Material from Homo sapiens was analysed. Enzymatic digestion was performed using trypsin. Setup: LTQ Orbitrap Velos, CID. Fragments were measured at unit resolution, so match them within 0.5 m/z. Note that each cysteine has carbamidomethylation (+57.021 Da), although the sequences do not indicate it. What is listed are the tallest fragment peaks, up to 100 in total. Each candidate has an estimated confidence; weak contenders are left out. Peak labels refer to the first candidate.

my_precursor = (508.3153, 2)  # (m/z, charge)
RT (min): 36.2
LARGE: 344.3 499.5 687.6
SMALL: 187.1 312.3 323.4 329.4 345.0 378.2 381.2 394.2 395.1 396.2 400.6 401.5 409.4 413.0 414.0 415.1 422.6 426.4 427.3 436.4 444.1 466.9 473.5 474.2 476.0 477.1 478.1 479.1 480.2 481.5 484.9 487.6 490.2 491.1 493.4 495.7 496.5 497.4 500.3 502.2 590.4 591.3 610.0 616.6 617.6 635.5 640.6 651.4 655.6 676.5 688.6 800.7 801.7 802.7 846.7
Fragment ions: {"b3+": 329.4, "y7++": 344.3, "y4+": 436.4, "y5+": 493.4, "p-H2O++": 499.5, "y6+": 590.4, "y6+ M+1": 591.3, "b7-NH3+": 676.5, "y7+": 687.6, "y7+ M+1": 688.6}
Peptide candidates:
#1 QSLPPGLAVK[Label:13C(6)] (99%)
Modifications: a heavy SILAC label on K10
Formula: C40[13C]6H80N12O13
Calculated mass: 1014.6169 Da
Error: -0.8 ppm
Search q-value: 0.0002
Measured neutral mass: 1014.616 Da
Stretches of unproven order: Q1-L3, L7-K10